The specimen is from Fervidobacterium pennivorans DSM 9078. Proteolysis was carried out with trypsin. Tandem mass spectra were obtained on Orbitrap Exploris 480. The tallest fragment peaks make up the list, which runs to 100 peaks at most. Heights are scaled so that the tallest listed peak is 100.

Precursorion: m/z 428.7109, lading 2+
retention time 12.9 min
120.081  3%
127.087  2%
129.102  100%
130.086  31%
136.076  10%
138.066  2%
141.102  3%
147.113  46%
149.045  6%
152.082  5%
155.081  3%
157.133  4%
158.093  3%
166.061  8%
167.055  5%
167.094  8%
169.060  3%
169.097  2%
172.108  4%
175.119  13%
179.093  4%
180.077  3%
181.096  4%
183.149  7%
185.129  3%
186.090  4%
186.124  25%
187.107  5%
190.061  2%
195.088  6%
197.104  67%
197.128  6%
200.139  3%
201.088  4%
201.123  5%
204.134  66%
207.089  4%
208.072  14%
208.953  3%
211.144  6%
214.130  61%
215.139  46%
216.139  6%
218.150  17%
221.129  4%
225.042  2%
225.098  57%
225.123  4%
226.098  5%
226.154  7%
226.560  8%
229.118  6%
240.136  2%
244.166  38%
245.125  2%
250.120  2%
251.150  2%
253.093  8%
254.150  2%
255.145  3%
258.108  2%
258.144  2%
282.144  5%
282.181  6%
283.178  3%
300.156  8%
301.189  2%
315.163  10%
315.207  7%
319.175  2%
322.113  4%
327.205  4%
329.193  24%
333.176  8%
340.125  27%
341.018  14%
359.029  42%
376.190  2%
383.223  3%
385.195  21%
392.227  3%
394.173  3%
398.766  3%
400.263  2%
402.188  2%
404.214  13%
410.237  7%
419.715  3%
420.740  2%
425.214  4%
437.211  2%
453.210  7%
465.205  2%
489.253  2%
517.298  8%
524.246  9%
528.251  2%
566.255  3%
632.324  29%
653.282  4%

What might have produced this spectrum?
SHDIAEGK (confidence 99%)

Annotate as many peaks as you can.
129.102 = y1-H2O, 197.104 = a2, 204.134 = y2, 225.098 = b2, 147.113 = y1, 130.086 = y1-NH3, 632.324 = y6, 340.125 = b3, 186.124 = y2-H2O, 385.195 = y7 2+, 404.214 = y4, 315.163 = y3-H2O, 524.246 = b5, 333.176 = y3, 300.156 = internal DIA, 517.298 = y5, 453.210 = b4, 187.107 = y2-NH3, 207.089 = b2-H2O, 322.113 = b3-H2O, 653.282 = b6, 425.214 = a4, 258.108 = internal AEG, 437.211 = internal HDIA, 376.190 = y7-H2O 2+

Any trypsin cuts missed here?
None present.

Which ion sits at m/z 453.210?
The signal at m/z 453.210 is annotated b4: the first 4 residues (SHDI), charge 1+.

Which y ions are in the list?
y1, y2, y3, y4, y5, y6 and y7.

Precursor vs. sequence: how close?
The theoretical m/z is 428.7116, which gives an error of -1.6 ppm.